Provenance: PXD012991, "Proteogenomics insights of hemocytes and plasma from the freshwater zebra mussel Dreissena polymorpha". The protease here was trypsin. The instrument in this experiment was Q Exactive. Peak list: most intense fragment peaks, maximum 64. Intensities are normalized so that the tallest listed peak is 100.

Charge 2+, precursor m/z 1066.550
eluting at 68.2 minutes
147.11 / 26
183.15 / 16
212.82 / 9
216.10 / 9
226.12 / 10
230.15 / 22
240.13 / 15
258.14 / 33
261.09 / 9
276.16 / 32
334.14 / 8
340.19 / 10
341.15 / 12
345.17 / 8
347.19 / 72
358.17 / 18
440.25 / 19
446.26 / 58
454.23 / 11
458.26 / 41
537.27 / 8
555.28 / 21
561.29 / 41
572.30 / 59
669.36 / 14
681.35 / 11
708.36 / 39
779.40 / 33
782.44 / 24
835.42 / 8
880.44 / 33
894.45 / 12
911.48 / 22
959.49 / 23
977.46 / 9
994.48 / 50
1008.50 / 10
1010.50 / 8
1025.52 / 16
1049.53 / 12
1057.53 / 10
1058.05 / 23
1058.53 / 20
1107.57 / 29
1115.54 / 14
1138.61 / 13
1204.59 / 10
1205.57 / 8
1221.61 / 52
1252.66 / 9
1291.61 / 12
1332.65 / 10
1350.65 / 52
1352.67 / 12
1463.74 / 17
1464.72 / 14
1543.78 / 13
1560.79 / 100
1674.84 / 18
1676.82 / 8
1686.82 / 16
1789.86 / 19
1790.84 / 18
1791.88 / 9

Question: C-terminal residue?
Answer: Lysine (K)

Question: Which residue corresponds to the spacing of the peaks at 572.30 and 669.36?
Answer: The interval measures 97.06 and matches proline (P), residue mass 97.05.

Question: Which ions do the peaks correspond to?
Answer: 1560.79 = y14, 347.19 = y3, 572.30 = b5, 446.26 = y4, 1350.65 = y12, 1221.61 = y11, 994.48 = y9, 561.29 = y5, 458.26 = b4, 708.36 = y6, 880.44 = y8, 258.14 = y2-H2O, 779.40 = y7, 276.16 = y2, 1107.57 = y10, 147.11 = y1, 782.44 = b7, 1058.05 = prec-NH3++, 959.49 = y17++, 911.48 = b8, 230.15 = internal-TK, 555.28 = b5-NH3, 1789.86 = y16, 440.25 = b4-H2O, 1674.84 = y15, 358.17 = internal-KDN, 1463.74 = y13, 1025.52 = b9, 1686.82 = b15, 669.36 = b6, 1138.61 = b10, 894.45 = b8-NH3, 454.23 = internal-NPIE, 681.35 = internal-PIENLN, 1204.59 = y11-NH3, 1332.65 = y12-H2O, 1008.50 = b9-NH3, 340.19 = internal-PIE, 977.46 = y9-NH3, 1252.66 = b11, 216.10 = internal-NT, 345.17 = internal-TKD, 334.14 = internal-AFD

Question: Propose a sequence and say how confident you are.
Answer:
* LTKDNPIENLNTAFDVAEK	confident, 99%

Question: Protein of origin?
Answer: F-actin cross-linking protein (DPMN_090261, A0A9D4KXE1), residues 195 to 213.